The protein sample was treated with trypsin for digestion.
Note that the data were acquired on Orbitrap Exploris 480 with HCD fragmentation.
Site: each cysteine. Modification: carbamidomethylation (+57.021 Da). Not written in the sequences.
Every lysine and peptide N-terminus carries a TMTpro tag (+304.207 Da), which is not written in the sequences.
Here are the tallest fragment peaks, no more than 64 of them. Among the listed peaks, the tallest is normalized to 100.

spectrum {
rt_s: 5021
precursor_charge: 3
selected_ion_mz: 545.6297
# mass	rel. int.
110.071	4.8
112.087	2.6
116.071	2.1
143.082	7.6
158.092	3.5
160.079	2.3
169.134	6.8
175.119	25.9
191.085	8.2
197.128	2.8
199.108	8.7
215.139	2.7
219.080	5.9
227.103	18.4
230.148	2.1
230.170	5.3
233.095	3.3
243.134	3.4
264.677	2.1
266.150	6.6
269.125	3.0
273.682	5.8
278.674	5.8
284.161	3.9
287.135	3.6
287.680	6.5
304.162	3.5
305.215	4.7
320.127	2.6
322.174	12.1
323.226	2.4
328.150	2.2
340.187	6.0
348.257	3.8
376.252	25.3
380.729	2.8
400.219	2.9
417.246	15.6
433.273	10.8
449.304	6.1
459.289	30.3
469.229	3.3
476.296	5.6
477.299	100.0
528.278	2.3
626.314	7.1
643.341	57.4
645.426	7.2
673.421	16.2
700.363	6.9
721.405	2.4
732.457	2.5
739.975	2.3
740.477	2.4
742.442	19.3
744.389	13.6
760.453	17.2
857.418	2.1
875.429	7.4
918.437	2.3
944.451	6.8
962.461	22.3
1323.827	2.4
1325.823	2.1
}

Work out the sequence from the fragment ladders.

Taking the precursor at m/z 545.6297 with its charge of 3+, we get a neutral mass of 1633.867 Da.

The y series is read from the C-terminus and starts from water plus a proton (19.018):
y1 175.119: +156.101 = R
y2 304.162: +129.043 = E
y3 417.246: +113.084 = L/I
y5 643.341: +226.095 = perhaps E + P (order unknown)
y6 744.389: +101.048 = T
y7 875.429: +131.040 = M
y8 962.461: +87.032 = S
From the end of the y ladder to the whole peptide (MH+): 672.41 = a gap, left open

For the b series, read from the N-terminus and start from a proton (1.007):
b1 376.252: +375.245 = A with the terminal +304.21
b2 477.299: +101.047 = T
b4 673.421: +196.122 = perhaps P + V (order unknown)
b5 760.453: +87.032 = S

That gives AT[196.122 Da]SMT[226.095 Da]LER; these steps do not settle the rest. Mass does not tell L from I, so L stands for either.

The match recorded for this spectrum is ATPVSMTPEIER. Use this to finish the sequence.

196.122 = PV (calculated 196.121)
226.095 = PE (calculated 226.095)
The whole peptide comes to 1633.867 Da, against 1633.867 measured.

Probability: 0.99
Peak identities:
175.119  y1
304.162  y2
417.246  y3
643.341  y5
322.174  y5++
744.389  y6
875.429  y7
962.461  y8
376.252  b1
477.299  b2
673.421  b4
760.453  b5
158.092  y1-NH3
287.135  y2-NH3
400.219  y3-NH3
528.278  y4-H2O
626.314  y5-NH3
857.418  y7-H2O
944.451  y8-H2O
459.289  b2-H2O
742.442  b5-H2O
348.257  a1
449.304  a2
645.426  a4
732.457  a5
169.134  internal PV-CO
191.085  internal SM-CO
197.128  internal PV
199.108  internal TP
215.139  internal EI-CO
219.080  internal SM
227.103  internal PE
233.095  internal MT
243.134  internal EI
266.150  internal PVS-H2O
284.161  internal PVS
320.127  internal SMT
328.150  internal TPE
340.187  internal PEI
469.229  internal PEIE
112.087  immonium R-NH3
305.215  cleaved tag